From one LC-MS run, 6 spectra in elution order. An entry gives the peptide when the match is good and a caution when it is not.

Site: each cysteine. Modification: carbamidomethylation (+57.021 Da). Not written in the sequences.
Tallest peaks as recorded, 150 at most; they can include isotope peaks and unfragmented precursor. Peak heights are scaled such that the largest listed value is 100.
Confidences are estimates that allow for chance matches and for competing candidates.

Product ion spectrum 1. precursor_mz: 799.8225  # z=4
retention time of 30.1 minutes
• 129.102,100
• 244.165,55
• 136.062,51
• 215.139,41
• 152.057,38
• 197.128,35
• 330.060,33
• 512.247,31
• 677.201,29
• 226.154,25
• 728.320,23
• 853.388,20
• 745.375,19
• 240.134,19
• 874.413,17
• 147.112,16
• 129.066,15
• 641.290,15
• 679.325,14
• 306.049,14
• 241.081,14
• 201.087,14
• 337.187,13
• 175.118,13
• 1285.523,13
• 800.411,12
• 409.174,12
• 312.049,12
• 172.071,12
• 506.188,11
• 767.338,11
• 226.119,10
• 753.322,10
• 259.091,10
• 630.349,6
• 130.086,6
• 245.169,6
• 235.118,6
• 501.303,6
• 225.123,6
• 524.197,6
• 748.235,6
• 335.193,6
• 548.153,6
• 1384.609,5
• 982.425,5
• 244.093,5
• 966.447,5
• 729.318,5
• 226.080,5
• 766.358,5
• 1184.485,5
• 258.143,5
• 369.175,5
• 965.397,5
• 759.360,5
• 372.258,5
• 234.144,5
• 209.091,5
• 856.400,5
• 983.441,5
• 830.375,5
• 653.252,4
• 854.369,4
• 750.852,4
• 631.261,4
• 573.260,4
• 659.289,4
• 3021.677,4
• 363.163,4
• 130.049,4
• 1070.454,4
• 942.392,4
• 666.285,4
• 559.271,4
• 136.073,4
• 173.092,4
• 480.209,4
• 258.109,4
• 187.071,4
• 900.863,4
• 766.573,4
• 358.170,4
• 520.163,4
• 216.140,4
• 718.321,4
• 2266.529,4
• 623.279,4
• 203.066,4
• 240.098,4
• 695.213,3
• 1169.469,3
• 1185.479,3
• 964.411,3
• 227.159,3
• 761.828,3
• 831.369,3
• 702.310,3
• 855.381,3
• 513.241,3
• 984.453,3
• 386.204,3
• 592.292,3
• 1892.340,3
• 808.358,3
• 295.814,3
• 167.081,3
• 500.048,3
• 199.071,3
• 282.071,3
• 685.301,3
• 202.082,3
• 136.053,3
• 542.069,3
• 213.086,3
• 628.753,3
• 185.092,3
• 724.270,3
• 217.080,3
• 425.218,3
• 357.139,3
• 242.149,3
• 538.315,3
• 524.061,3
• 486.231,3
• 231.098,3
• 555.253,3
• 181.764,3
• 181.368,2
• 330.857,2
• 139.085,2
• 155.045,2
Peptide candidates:
1. NKDQSEQETSDADQHVTSNAS(+79.97)DSESSYR isolated at M+1 (70%)
2. NKDQSEQETSDADQHVTS(+79.97)NASDSESSYR isolated at M+1 (15%)
Assigned peaks, taking the likeliest candidate: 175.118 y1 +R; 425.218 y3 +SY; 512.247 y4 +S; 641.290 y5 +E; 728.320 y6 +S; 358.170 b3 +NKD; 486.231 b4 +Q; 573.260 b5 +S; 702.310 b6 +E; 830.375 b7 +Q; 480.209 b8(2+) +E; 623.279 y5-H2O; 1184.485 y11-H3PO4; 1285.523 y12-H3PO4; 1384.609 y13-H3PO4; 226.119 b2-NH3; 555.253 b5-H2O; 942.392 b8-NH3; 729.318 y6 isotope; 1185.479 y11-H3PO4 isotope

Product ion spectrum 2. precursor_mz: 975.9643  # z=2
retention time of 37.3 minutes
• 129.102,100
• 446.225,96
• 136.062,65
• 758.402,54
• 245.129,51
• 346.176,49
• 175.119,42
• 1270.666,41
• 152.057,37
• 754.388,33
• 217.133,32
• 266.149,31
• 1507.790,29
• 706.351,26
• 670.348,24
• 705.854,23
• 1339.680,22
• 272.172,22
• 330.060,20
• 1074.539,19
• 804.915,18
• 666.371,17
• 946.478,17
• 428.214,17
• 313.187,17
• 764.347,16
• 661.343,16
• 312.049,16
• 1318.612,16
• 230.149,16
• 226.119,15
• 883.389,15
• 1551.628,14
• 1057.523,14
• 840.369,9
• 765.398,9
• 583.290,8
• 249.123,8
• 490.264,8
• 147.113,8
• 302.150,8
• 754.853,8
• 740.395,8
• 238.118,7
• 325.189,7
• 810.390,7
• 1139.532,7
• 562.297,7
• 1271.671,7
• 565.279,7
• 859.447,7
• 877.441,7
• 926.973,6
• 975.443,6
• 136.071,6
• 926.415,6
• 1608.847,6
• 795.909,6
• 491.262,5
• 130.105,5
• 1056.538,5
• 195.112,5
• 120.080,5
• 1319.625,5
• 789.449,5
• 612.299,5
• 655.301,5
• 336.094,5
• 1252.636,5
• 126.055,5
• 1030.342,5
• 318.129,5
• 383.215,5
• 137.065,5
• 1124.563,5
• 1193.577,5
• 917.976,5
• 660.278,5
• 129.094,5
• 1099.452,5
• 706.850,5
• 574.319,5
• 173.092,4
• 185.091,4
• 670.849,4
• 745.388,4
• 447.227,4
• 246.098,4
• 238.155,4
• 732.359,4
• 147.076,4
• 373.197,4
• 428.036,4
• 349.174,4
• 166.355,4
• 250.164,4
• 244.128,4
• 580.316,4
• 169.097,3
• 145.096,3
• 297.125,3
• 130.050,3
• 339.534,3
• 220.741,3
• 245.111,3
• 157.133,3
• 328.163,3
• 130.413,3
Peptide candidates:
1. PFTPAS(+79.97)PVQSTPSKPSDK (99%)
Elemental formula: C83H132N21O31P
Assigned peaks: 147.113 y1 +K; 349.174 y3 +SD; 446.225 y4 +P; 574.319 y5 +K; 661.343 y6 +S; 758.402 y7 +P; 859.447 y8 +T; 946.478 y9 +S; 1074.539 y10 +Q; 1270.666 y12 +PV; 754.853 y14(2+) +AS(+79.97); 245.129 b2 +PF; 346.176 b3 +T; 129.102 y1-H2O; 244.128 y2-H2O; 245.111 y2-NH3; 428.214 y4-H2O; 740.395 y7-H2O; 1056.538 y10-H2O; 1057.523 y10-NH3; 1252.636 y12-H2O; 1339.680 y13-H3PO4; 670.348 y13-H3PO4(2+); 705.854 y14-H3PO4(2+); 1507.790 y15-H3PO4; 754.388 y15-H3PO4(2+); 1608.847 y16-H3PO4; 804.915 y16-H3PO4(2+); 328.163 b3-H2O; 583.290 b6-H3PO4; 217.133 a2; 926.973 prec-H3PO4(2+); 169.097 int. PA; 185.091 int. PS; 249.123 int. FT; 313.187 int. PSK; 325.189 int. PVQ; 336.094 int. PAS(+79.97); 612.299 int. PSKPSD; 660.278 int. PAS(+79.97)PVQ; 120.080 Imm-F; 130.105 y1-H2O isotope; 447.227 y4 isotope; 670.849 y13-H3PO4(2+) isotope; 706.351 y14-H3PO4(2+) isotope; 706.850 y14-H3PO4(2+) 2nd isotope; 1271.671 y12 isotope

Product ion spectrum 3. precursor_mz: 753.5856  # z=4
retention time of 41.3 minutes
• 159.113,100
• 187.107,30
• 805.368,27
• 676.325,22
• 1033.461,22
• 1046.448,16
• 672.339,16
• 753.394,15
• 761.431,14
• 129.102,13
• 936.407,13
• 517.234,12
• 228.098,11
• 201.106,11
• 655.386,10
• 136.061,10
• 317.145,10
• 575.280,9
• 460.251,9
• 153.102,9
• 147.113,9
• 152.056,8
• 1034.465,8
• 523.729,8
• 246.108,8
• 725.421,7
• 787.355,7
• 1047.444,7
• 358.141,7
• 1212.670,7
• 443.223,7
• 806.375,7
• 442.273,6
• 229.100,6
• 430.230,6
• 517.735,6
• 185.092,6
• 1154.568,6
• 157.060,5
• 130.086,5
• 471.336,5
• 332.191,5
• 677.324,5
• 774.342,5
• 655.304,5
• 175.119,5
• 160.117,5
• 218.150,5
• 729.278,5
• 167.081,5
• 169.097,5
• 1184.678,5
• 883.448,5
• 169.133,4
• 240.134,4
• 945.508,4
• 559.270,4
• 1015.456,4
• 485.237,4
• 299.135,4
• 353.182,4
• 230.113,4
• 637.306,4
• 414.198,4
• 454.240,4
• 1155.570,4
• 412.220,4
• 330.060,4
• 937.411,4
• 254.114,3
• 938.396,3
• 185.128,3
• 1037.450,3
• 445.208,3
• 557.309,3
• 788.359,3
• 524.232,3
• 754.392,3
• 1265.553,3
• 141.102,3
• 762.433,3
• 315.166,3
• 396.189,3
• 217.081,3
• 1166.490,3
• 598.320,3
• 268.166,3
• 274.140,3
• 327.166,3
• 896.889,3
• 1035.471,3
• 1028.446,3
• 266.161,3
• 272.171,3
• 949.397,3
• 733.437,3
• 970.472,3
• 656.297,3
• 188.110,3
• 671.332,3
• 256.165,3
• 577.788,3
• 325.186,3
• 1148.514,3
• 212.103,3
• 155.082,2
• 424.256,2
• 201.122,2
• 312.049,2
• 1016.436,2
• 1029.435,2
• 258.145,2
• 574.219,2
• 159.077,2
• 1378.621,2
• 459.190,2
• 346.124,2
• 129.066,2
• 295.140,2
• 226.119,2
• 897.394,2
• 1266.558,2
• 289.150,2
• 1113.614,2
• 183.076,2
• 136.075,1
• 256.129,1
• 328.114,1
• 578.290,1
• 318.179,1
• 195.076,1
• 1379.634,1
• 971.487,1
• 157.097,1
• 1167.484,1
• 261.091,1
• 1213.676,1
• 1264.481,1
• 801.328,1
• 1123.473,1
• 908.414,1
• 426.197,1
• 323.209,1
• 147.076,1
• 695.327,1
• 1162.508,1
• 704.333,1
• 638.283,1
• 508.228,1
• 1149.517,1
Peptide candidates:
1. SVSS(+79.97)AALVEVHKSEESEEPMETDQNAK (40%)
2. SVSSAALVEVHKSEES(+79.97)EEPMETDQNAK (35%)
3. SVSSAALVEVHKS(+79.97)EESEEPMETDQNAK (20%)
Assigned peaks, taking the likeliest candidate: 147.113 y1 +K; 218.150 y2 +A; 332.191 y3 +N; 460.251 y4 +Q; 575.280 y5 +D; 676.325 y6 +T; 805.368 y7 +E; 936.407 y8 +M; 1033.461 y9 +P; 517.234 y9(2+); 1162.508 y10 +E; 187.107 b2 +SV; 274.140 b3 +S; 129.102 y1-H2O; 130.086 y1-NH3; 201.122 y2-NH3; 315.166 y3-NH3; 443.223 y4-NH3; 787.355 y7-H2O; 1015.456 y9-H2O; 1016.436 y9-NH3; 508.228 y9-H2O(2+); 169.097 b2-H2O; 256.129 b3-H2O; 414.198 b5-H3PO4; 485.237 b6-H3PO4; 598.320 b7-H3PO4; 159.113 a2; 185.128 int. AL; 201.106 int. PM-CO; 217.081 int. SE; 229.100 int. PM; 256.165 int. AAL; 261.091 int. ME; 266.161 int. HK; 328.114 int. SEE-H2O; 346.124 int. SEE; 358.141 int. EPM; 459.190 int. PMET; 574.219 int. PMETD; 160.117 a2 isotope; 188.110 b2 isotope; 517.735 y9(2+) isotope; 677.324 y6 isotope; 788.359 y7-H2O isotope; 806.375 y7 isotope; 937.411 y8 isotope; 1034.465 y9 isotope; 1035.471 y9 2nd isotope

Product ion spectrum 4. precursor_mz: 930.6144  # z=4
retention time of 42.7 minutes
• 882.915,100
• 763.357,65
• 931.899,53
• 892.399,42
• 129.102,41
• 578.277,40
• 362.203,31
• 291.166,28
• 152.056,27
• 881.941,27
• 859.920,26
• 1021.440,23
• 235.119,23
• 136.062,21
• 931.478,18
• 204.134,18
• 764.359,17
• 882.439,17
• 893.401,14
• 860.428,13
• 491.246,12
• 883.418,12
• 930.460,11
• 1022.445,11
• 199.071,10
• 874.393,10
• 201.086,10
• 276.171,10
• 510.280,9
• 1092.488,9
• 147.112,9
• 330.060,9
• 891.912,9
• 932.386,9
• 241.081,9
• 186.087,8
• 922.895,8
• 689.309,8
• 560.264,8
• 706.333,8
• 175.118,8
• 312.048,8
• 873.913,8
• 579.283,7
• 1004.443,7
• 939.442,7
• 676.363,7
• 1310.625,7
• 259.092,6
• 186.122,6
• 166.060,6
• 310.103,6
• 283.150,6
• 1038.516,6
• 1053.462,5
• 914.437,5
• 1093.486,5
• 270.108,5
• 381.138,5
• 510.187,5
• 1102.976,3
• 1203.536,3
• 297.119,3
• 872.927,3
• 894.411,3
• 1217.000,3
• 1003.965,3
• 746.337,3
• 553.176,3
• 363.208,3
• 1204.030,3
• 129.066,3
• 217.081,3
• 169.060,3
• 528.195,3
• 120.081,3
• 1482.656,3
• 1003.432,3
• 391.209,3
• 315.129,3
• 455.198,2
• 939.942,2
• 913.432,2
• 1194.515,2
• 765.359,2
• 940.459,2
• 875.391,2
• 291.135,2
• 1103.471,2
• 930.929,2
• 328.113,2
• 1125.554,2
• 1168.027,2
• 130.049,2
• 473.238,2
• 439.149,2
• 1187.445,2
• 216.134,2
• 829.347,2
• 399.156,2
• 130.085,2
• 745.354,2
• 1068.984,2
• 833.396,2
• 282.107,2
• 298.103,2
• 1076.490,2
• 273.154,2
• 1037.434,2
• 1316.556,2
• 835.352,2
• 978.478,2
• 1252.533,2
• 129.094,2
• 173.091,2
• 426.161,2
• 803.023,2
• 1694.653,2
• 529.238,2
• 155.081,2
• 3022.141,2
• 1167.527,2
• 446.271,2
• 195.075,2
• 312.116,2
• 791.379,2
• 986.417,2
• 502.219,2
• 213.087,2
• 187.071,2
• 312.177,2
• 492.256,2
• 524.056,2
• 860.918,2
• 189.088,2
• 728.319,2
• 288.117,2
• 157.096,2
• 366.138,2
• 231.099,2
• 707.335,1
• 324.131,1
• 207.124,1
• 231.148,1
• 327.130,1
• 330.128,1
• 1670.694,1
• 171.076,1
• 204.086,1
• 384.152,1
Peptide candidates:
1. FKPHPSNMVSKLS(+79.97)S(+79.97)EDEEES(+79.97)EAEEGQSEASGK (55%)
2. FKPHPSNMVS(+79.97)KLS(+79.97)SEDEEES(+79.97)EAEEGQSEASGK (15%)
3. FKPHPSNMVS(+79.97)KLSS(+79.97)EDEEES(+79.97)EAEEGQSEASGK (10%)
4. FKPHPSNMVS(+79.97)KLS(+79.97)S(+79.97)EDEEESEAEEGQSEASGK (5%)
Assigned peaks, taking the likeliest candidate: 147.112 y1 +K; 204.134 y2 +G; 291.166 y3 +S; 362.203 y4 +A; 491.246 y5 +E; 578.277 y6 +S; 706.333 y7 +Q; 763.357 y8 +G; 892.399 y9 +E; 1021.440 y10 +E; 1092.488 y11 +A; 276.171 b2 +FK; 510.280 b4 +PH; 939.442 b8; 1038.516 b9 +V; 1125.554 b10 +S; 129.102 y1-H2O; 130.085 y1-NH3; 186.122 y2-H2O; 273.154 y3-H2O; 173.091 y4-NH3(2+); 473.238 y5-H2O; 560.264 y6-H2O; 689.309 y7-NH3; 745.354 y8-H2O; 746.337 y8-NH3; 874.393 y9-H2O; 1003.432 y10-H2O; 502.219 y10-H2O(2+); 676.363 b6-H2O; 791.379 b7-NH3; 169.060 int. EG-H2O; 186.087 int. GQ; 187.071 int. EG; 189.088 int. SE-CO; 199.071 int. SE-H2O; 201.086 int. EA; 207.124 int. PH-CO; 216.134 int. SK; 217.081 int. SE; 231.099 int. EE-CO; 235.119 int. PH; 241.081 int. EE-H2O; 259.092 int. EE; 270.108 int. SEA-H2O; 288.117 int. SEA; 297.119 int. EGQ-H2O; 312.116 int. EAE-H2O; 315.129 int. EGQ; 330.128 int. EAE; 120.081 Imm-F; 363.208 y4 isotope; 579.283 y6 isotope; 707.335 y7 isotope; 764.359 y8 isotope; 765.359 y8 2nd isotope; 875.391 y9-H2O isotope; 893.401 y9 isotope; 894.411 y9 2nd isotope; 1022.445 y10 isotope; 1093.486 y11 isotope

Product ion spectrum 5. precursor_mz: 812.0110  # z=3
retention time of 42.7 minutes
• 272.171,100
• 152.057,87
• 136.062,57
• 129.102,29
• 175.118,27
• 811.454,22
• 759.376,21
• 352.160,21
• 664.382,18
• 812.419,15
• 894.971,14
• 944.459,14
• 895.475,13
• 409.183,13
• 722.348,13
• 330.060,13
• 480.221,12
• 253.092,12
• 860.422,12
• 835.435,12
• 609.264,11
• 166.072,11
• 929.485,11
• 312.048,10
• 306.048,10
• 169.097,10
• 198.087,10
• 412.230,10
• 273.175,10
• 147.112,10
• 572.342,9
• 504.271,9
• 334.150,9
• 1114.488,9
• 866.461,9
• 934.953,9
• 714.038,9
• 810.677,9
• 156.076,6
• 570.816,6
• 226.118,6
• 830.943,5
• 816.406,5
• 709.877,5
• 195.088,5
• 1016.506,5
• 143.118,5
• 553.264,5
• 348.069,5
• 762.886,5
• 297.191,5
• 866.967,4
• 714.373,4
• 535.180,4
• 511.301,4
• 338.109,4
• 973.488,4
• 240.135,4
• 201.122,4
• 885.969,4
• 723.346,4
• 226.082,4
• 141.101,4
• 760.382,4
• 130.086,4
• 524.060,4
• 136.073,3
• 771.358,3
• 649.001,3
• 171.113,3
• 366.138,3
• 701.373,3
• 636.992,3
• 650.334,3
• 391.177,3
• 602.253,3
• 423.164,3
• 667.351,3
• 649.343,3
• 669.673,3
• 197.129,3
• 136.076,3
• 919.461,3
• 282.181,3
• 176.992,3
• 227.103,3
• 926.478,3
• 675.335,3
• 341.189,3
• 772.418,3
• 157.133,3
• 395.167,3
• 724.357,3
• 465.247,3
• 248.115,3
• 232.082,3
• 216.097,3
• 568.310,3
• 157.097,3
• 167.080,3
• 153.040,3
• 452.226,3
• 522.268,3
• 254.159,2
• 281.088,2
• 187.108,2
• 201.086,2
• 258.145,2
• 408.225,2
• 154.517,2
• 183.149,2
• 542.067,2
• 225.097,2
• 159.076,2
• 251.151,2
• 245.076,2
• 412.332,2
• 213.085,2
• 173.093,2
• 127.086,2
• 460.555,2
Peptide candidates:
1. VDHGAEIITQS(+79.97)PSRSS(+79.97)VAS(+79.97)PR (35%)
2. VDHGAEIITQS(+79.97)PS(+79.97)RSSVAS(+79.97)PR (30%)
3. VDHGAEIITQS(+79.97)PSRS(+79.97)SVAS(+79.97)PR (30%)
Assigned peaks, taking the likeliest candidate: 175.118 y1 +R; 272.171 y2 +P; 602.253 y10(2+); 352.160 b3 +VDH; 409.183 b4 +G; 480.221 b5 +A; 609.264 b6 +E; 722.348 b7 +I; 835.435 b8 +I; 254.159 y2-H2O; 341.189 y3-H3PO4; 412.230 y4-H3PO4; 511.301 y5-H3PO4; 553.264 y10-H3PO4(2+); 334.150 b3-H2O; 391.177 b4-H2O; 187.108 a2; 452.226 a5; 338.109 int. S(+79.97)VA; 395.167 int. HGAE; 273.175 y2 isotope; 723.346 b7 isotope

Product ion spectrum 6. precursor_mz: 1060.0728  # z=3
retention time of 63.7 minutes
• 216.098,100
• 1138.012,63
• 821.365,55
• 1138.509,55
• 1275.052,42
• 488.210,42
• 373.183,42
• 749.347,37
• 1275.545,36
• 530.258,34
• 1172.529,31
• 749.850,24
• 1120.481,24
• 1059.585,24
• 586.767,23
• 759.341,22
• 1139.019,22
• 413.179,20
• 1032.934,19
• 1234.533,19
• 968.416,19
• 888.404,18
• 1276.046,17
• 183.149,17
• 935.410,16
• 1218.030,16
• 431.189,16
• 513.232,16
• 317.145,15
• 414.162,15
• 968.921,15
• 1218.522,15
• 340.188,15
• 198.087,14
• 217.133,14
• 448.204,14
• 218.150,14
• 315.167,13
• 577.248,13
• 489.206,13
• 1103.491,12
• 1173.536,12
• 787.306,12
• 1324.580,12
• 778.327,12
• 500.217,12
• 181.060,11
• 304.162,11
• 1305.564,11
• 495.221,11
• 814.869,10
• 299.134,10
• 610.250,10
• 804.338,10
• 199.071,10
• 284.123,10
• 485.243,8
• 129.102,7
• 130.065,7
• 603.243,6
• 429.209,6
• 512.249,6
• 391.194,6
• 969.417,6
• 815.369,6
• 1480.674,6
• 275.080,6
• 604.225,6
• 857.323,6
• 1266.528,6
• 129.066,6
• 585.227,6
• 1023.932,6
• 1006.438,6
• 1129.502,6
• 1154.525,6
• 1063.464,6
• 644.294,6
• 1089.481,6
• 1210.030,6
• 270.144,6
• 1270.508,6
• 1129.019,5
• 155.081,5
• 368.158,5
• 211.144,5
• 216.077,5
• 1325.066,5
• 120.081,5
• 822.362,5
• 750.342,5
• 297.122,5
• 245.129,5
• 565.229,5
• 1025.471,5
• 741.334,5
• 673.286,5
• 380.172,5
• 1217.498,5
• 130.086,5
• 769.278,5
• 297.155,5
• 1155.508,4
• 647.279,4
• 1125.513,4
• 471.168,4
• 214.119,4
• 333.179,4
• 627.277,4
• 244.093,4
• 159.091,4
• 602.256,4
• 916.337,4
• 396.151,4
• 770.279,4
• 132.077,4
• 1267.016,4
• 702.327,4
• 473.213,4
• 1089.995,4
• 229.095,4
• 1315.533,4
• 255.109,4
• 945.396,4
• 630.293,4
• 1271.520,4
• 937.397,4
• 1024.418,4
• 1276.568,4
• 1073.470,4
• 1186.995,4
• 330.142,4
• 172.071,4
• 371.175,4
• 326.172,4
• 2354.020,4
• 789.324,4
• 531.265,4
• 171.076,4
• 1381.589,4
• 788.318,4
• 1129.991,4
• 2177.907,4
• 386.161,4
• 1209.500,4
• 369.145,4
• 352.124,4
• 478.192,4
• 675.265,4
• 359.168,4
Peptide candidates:
1. ATEWSDDES(+79.97)GNPFGGNEANGGANPFEDDAK (50%)
2. ATEWS(+79.97)DDESGNPFGGNEANGGANPFEDDAK (35%)
3. AT(+79.97)EWSDDESGNPFGGNEANGGANPFEDDAK (5%)
Assigned peaks, taking the likeliest candidate: 218.150 y2 +AK; 333.179 y3 +D; 448.204 y4 +D; 577.248 y5 +E; 821.365 y7 +PF; 935.410 y8 +N; 1006.438 y9 +A; 1063.464 y10 +G; 1120.481 y11 +G; 1234.533 y12 +N; 1305.564 y13 +A; 488.210 b4; 129.102 y1-H2O; 130.086 y1-NH3; 315.167 y3-H2O; 804.338 y7-NH3; 495.221 y9-NH3(2+); 1217.498 y12-NH3; 644.294 y13-H2O(2+); 945.396 y19-NH3(2+); 155.081 b2-H2O; 284.123 b3-H2O; 916.337 b8-H2O; 229.095 int. GGN; 359.168 int. NPF; 473.213 int. PFGGN; 602.256 int. PFGGNE; 604.225 int. PFEDD; 675.265 int. PFEDDA; 120.081 Imm-F; 159.091 Imm-W; 822.362 y7 isotope

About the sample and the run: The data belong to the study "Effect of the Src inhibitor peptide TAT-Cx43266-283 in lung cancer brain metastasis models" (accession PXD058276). Organism of origin: Mus musculus. Lysis in 8 M urea/HEPES with phosphatase inhibitors, reduction with DTT, alkylation with iodoacetamide, immobilized trypsin digestion, AssayMAP Bravo desalting and TiO2 phosphopeptide enrichment; LC-MS/MS on a Q Exactive. Sample details: extract: phosphopeptides (titanium dioxide enrichment). Proteolytic enzyme: trypsin. MS used: Q Exactive.